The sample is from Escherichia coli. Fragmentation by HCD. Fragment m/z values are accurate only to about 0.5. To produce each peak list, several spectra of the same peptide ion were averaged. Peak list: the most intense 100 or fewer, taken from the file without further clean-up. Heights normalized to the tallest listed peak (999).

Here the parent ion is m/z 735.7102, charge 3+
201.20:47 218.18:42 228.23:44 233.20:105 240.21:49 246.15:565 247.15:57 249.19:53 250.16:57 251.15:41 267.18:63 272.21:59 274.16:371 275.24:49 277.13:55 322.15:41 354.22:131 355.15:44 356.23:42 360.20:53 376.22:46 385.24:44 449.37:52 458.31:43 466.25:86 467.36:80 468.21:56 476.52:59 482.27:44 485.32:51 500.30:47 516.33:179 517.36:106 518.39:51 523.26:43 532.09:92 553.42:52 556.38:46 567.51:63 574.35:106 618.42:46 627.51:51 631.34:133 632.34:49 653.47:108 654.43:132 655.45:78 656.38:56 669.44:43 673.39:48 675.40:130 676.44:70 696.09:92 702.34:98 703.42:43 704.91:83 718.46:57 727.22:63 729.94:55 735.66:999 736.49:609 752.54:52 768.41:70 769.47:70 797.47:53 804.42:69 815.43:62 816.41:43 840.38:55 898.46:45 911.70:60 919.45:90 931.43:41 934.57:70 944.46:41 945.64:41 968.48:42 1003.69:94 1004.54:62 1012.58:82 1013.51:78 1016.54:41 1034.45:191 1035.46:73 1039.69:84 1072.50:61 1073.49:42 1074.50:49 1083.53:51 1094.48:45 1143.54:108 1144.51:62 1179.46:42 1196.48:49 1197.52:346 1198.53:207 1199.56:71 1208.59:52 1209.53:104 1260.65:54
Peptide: KAAIDNAIHQAQELAN[Deamidated]GFHR, 99%
Chemical formula: C95H149N31O30; Backbone bonds with an ion: 11 of 19
What each peak is:
482.27  b5-NH3
516.33  y4
532.09  b10²⁺
567.51  b11²⁺
631.34  y5
632.34  y5 iso1
669.44  y18³⁺
696.09  b13²⁺ or y12-H2O²⁺
702.34  y6
703.42  y6 iso1
704.91  y12²⁺
729.94  parent-H2O³⁺
815.43  y7
911.70  y16²⁺
934.57  b9
944.46  y8
1003.69  y18²⁺
1072.50  y9
1073.49  y9 iso1
1143.54  y10
1144.51  y10 iso1